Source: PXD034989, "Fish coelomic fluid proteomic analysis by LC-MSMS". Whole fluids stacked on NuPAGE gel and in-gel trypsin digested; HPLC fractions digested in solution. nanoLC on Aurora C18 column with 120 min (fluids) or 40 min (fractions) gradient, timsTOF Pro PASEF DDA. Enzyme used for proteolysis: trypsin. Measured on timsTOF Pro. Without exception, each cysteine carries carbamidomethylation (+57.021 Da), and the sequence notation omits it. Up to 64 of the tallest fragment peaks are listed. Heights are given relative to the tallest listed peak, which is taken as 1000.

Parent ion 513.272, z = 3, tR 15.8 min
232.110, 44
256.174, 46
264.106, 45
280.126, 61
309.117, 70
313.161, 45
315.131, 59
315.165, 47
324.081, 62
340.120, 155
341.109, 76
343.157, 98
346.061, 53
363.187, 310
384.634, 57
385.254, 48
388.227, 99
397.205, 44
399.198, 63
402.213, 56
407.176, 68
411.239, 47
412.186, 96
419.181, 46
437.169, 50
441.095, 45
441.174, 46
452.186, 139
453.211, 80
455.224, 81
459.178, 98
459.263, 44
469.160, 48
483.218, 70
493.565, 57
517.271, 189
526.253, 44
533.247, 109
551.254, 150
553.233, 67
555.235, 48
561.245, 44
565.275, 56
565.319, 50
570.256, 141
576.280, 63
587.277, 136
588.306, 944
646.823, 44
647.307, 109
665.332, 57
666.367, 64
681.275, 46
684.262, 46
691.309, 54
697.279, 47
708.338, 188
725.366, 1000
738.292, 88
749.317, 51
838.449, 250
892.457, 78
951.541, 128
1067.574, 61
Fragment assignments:
y3 388.227
y4 517.271
y5 588.306
y6 725.366
y6^2 363.187
y7 838.449
y8 951.541
b5 587.277
y2-H2O 256.174
y6-NH3 708.338
b4-NH3 455.224
b5-NH3 570.256
int AEN 315.131
int NDL 343.157
int HAEN 452.186
int TQND 459.178
Possible sequences:
1. KTQNDLIHAENVR (prob. 50%)
2. KTQNDIIHAENVR (prob. 50%)
Mass alone cannot separate the I and L versions.
Observed mass: 1536.794 Da